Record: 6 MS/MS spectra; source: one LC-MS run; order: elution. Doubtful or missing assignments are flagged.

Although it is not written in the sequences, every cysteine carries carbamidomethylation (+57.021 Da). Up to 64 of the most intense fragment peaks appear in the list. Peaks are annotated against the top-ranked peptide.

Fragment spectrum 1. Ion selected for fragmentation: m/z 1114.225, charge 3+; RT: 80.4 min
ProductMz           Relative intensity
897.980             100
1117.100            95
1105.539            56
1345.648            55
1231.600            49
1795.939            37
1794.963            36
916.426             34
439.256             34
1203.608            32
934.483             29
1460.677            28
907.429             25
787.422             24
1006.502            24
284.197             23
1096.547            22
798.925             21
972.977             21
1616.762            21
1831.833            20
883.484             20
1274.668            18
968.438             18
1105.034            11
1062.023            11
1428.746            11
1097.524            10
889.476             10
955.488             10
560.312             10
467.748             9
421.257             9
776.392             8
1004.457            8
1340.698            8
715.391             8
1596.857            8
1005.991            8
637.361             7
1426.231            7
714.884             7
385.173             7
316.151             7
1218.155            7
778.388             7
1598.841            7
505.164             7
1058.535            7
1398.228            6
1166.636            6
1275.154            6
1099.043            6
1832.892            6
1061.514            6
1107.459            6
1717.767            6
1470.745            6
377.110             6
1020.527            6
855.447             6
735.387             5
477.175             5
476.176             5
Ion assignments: y18++ = 897.980, y22++ = 1117.100, y18 = 1794.963, internal-PIID = 439.256, y12 = 1203.608, y16++ = 798.925, y25++ = 1274.668, y14 = 1428.746, y18-NH3++ = 889.476, y19++ = 955.488, y14++ M+1 = 715.391, y16 = 1596.857, y14++ = 714.884, b4-H2O = 385.173, b3 = 316.151, y23++ = 1166.636, b11 = 1107.459
Potential peptides:
#1 SDISSGNMDTVPIIDPTPAPKPSYPSRPAGSGK as its M+1 isotope - fairly high
Intensity explained: 37%

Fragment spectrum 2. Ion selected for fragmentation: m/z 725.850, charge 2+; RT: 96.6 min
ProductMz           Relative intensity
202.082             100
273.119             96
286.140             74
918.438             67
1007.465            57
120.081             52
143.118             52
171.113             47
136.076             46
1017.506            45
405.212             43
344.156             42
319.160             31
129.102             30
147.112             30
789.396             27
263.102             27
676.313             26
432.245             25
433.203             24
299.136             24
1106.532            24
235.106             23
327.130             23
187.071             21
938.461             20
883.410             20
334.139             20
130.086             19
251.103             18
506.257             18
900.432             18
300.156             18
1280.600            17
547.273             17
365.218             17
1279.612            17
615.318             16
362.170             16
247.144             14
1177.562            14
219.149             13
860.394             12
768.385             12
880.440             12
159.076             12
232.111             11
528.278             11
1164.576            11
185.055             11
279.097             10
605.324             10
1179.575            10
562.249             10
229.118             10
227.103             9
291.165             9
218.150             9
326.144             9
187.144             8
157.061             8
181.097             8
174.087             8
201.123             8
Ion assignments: b2 = 202.082, b3 = 273.119, y8 = 1007.465, immonium F = 120.081, immonium Y = 136.076, b4 = 344.156, y1-H2O = 129.102, y1 = 147.112, y9 = 1106.532, b4-NH3 = 327.130, y1-NH3 = 130.086, y3 = 365.218, y5 = 615.318, y10 = 1177.562, y7 = 860.394, y4 = 528.278, b2-NH3 = 185.055, y2 = 218.150, b4-H2O = 326.144, a2 = 174.087, y2-NH3 = 201.123
Potential peptides:
#1 SNAAVFNMSYFAK as its M+1 isotope - high
Intensity explained: 40%

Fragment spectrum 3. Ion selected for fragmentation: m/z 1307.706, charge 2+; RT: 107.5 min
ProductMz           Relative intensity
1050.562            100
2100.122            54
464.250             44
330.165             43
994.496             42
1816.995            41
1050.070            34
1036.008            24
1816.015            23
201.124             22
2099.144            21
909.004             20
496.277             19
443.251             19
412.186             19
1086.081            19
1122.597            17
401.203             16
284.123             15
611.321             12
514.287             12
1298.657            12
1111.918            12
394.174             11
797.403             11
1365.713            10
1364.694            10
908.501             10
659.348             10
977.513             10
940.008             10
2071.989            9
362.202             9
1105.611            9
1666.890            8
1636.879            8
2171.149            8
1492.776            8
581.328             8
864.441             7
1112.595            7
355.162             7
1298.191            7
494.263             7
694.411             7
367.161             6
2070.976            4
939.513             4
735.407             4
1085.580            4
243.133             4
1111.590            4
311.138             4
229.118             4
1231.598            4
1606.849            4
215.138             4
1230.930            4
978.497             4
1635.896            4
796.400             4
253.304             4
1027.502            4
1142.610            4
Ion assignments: y4 = 464.250, b3 = 330.165, y9 = 994.496, b17 = 1816.995, y19++ = 1050.070, y16 = 1816.015, b2 = 201.124, y19 = 2099.144, b17++ = 909.004, b5-H2O = 496.277, b4 = 443.251, y20++ M+1 = 1086.081, y10 = 1122.597, internal-PGE = 284.123, y5 = 611.321, b5 = 514.287, b8 = 797.403, y16++ = 908.501, y13 = 1492.776, internal-PLLQE = 581.328, internal-APGE = 355.162, p-NH3++ = 1298.191, internal-PGEPL = 494.263, internal-PLLQEI = 694.411, y20++ = 1085.580, internal-EI = 243.133, internal-VE = 229.118, internal-EI-CO = 215.138, y7 = 796.400
Potential peptides:
#1 TVEIAPGEPLLQEIKPTGQFPGYK as its M+2 isotope - low
#2 TVEIAPGEPLLQ[+0.9840]EIKPTGQFPGYK as its M+1 isotope - low

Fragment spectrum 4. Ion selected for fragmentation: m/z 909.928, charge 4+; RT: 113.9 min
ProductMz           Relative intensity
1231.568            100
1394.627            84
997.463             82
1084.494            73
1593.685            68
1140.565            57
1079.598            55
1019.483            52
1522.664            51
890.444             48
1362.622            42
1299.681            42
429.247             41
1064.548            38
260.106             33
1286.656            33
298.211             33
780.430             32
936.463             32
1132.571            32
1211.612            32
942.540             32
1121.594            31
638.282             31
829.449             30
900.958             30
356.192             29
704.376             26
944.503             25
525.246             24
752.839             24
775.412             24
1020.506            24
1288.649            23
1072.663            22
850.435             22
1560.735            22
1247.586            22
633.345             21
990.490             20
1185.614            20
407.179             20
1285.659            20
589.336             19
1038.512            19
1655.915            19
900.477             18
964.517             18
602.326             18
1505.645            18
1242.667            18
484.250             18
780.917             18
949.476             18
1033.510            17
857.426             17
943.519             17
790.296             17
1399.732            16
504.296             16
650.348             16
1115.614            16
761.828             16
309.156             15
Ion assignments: y10 = 1140.565, y16++ = 936.463, y11 = 1211.612, y13 = 1560.735, y18++ = 1038.512, b8 = 790.296
Potential peptides:
#1 MDATANDAPPNFSVQGFPTIYWAPANNKENPEK as its M+2 isotope - low

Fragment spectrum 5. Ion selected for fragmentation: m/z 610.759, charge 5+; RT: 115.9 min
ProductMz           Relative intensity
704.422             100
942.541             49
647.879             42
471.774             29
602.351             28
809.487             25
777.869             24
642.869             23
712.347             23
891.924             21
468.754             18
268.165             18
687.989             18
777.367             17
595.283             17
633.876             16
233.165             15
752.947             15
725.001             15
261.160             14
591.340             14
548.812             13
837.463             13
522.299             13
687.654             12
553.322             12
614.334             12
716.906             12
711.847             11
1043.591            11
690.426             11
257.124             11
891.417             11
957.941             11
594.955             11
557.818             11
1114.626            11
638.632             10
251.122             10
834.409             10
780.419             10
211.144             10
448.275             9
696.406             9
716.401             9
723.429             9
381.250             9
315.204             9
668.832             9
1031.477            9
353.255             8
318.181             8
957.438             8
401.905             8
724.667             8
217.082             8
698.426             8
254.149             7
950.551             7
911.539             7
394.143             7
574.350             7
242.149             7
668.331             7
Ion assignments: b12++ = 704.422, y8 = 942.541, b11++ = 647.879, y8++ = 471.774, b14++ = 809.487, y12++ = 642.869, a2 = 233.165, b13++ = 752.947, b2 = 261.160, b10++ = 591.340, y10-H2O++ = 548.812, y9++ = 522.299, y13++ M+1 = 716.906, y9 = 1043.591, y10++ = 557.818, y10 = 1114.626, internal-LP = 211.144, y4 = 448.275, y13++ = 716.401, internal-LFG = 318.181, y6 = 698.426, b16++ = 911.539, internal-GIA = 242.149
Potential peptides:
#1 LFVDKKHEAIILPLFGIATPFHISTIK as its M+1 isotope - high
Intensity explained: 48%

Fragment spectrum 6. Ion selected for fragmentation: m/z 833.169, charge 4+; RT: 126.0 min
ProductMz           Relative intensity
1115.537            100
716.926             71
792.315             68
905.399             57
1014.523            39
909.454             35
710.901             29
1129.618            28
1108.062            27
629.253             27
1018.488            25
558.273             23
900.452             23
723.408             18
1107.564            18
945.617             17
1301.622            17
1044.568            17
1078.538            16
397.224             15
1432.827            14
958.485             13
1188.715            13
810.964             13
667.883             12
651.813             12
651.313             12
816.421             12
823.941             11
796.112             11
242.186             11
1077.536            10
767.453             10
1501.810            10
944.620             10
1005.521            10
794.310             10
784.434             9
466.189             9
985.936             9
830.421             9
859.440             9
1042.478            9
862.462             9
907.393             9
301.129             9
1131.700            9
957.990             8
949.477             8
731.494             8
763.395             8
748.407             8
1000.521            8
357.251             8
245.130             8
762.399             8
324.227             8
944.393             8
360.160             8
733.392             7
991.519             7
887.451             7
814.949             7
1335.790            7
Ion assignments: y8 = 1115.537, y5 = 792.315, y6 = 905.399, b20++ = 1014.523, b18++ = 909.454, b21++ M+1 = 1108.062, y4 = 629.253, y7 = 1018.488, y8++ = 558.273, b18-H2O++ = 900.452, b21++ = 1107.564, y9 = 1301.622, internal-PIW = 397.224, b19++ M+1 = 958.485, y9++ M+1 = 651.813, y9++ = 651.313, b2 = 242.186, b20-H2O++ = 1005.521, y3 = 466.189, b16++ = 830.421, b19++ = 957.990, y15++ = 949.477, internal-PLI = 324.227
Potential peptides:
#1 IKLPHGAQGLEDGDLDGTPIWPLIYYCMR as its M+1 isotope - fairly high
Intensity explained: 53%

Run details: The sample originates from Nematostella vectensis. Protein cleavage by trypsin. Setup: Q Exactive, HCD.